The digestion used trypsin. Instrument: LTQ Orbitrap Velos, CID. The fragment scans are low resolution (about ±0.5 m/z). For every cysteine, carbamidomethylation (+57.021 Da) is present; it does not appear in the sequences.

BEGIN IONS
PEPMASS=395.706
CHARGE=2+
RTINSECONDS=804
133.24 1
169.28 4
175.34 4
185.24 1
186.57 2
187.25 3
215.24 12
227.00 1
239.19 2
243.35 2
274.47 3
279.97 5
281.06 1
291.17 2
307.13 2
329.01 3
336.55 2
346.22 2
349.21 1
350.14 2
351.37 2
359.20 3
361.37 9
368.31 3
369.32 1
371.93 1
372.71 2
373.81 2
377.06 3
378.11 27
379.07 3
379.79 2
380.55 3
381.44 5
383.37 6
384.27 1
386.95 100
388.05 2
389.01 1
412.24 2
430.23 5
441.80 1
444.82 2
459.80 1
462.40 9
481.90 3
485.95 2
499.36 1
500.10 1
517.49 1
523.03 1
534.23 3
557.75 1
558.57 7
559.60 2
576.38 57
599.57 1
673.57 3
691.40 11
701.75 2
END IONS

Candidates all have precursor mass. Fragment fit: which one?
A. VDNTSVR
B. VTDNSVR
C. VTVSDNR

The peptide is VDNTSVR (A). A count of matched b and y ions gives 11 for A, 7 for B and 4 for C.

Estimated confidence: almost certain
Peaks accounted for: 175.34 is y1, 274.47 is y2, 361.37 is y3, 462.40 is y4, 576.38 is y5, 691.40 is y6, 215.24 is b2, 430.23 is b4, 558.57 is y5-H2O, 673.57 is y6-H2O, 412.24 is b4-H2O, 187.25 is a2, 386.95 is precursor-H2O++, 559.60 is y5-H2O iso1